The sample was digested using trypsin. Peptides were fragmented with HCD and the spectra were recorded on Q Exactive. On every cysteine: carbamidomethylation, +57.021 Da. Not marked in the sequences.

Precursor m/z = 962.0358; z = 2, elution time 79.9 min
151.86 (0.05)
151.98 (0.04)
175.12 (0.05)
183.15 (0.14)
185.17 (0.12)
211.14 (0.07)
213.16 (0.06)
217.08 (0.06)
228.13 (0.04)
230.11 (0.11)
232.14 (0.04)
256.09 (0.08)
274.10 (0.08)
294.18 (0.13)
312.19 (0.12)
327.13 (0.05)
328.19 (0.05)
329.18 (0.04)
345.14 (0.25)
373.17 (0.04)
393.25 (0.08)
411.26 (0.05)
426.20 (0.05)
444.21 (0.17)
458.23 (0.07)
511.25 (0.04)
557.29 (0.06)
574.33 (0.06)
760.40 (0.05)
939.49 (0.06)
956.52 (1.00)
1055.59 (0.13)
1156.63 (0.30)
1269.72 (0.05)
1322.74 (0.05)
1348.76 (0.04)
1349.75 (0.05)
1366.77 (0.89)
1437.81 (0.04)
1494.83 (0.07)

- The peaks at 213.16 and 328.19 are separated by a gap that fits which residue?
  Gap 115.03: aspartate (D), residue mass 115.03.

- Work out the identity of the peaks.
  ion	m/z
y1	175.12
y2	232.14
y5	574.33
y7	760.40
y9	956.52
y10	1055.59
y11	1156.63
y12	1269.72
y13	1366.77
y14	1437.81
y15	1494.83
b2	213.16
b3	328.19
b6	557.29
y9-NH3	939.49
y13-H2O	1348.76
a2	185.17
int. PI-CO	183.15
int. PI	211.14
int. DT	217.08
int. QT	230.11
int. DTG-H2O	256.09
int. DTG	274.10
int. PIT-H2O	294.18
int. PIT	312.19
int. DTGA	345.14
int. PITV	411.26
int. PVGEQ	511.25

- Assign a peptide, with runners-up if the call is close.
  VIDTGAPITVPVGEQTLGR
Certainty: 0.99
Other contenders: n/a

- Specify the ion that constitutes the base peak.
  The signal at m/z 956.52 corresponds to y9, namely the last 9 residues (PVGEQTLGR), charge 1+.

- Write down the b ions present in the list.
  b2, b3 and b6.

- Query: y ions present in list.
  y1, y2, y5, y7, y9, y10, y11, y12, y13, y14 and y15.